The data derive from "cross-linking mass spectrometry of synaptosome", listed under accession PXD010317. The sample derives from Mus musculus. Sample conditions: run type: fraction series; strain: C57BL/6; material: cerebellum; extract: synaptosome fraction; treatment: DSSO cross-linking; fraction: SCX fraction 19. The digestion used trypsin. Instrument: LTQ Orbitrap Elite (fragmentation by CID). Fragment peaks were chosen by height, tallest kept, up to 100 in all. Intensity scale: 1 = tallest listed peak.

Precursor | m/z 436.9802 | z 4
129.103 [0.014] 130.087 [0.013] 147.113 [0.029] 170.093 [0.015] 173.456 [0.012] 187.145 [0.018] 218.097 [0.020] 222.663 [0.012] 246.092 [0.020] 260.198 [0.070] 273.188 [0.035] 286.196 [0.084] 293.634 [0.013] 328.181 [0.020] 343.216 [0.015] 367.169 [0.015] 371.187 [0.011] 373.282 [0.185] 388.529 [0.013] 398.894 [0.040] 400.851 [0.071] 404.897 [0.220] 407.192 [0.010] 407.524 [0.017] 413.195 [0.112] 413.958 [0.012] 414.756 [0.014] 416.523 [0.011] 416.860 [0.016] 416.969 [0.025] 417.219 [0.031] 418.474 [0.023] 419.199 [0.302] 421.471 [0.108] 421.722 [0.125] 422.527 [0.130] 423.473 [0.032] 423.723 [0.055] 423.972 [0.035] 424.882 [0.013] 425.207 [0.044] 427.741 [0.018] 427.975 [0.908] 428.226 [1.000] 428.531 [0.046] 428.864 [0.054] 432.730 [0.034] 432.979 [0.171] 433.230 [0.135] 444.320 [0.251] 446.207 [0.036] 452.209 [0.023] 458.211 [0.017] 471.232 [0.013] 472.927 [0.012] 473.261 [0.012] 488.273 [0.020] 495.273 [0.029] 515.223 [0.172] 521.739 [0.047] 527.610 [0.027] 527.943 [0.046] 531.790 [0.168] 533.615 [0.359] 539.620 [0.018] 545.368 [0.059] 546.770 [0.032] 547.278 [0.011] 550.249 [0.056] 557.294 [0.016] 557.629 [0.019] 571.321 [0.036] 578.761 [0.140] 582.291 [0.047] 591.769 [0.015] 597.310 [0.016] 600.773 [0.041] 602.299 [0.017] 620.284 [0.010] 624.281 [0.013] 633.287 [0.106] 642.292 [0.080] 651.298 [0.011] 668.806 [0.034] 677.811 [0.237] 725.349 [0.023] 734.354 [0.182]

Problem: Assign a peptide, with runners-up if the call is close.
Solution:
1) GADRDAARNDGTTALLK (confident)

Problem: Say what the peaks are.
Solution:
y1	147.113
y2	260.198
y3	373.282
y3 2+	187.145
y4	444.320
y4 2+	222.663
y5	545.368
y5 2+	273.188
y15 3+	539.620
b5	515.223
b6 2+	293.634
b10 2+	521.739
b11 2+	550.249
b11 3+	367.169
b12 2+	600.773
b12 3+	400.851
b13 2+	651.298
b14 3+	458.211
y1-H2O	129.103
y1-NH3	130.087
y7-H2O 2+	343.216
y11-H2O 2+	571.321
b12-H2O 2+	591.769
b13-H2O 2+	642.292
b14-H2O 2+	677.811
b15-H2O 2+	734.354

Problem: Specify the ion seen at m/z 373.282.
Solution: m/z 373.282 is identified as y3, representing the last 3 residues (LLK), charge 1+.

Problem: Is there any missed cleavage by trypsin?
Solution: 2, after R4 and R8.

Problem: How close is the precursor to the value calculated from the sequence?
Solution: Referenced to the computed m/z of 436.9789, the error is +3.0 ppm.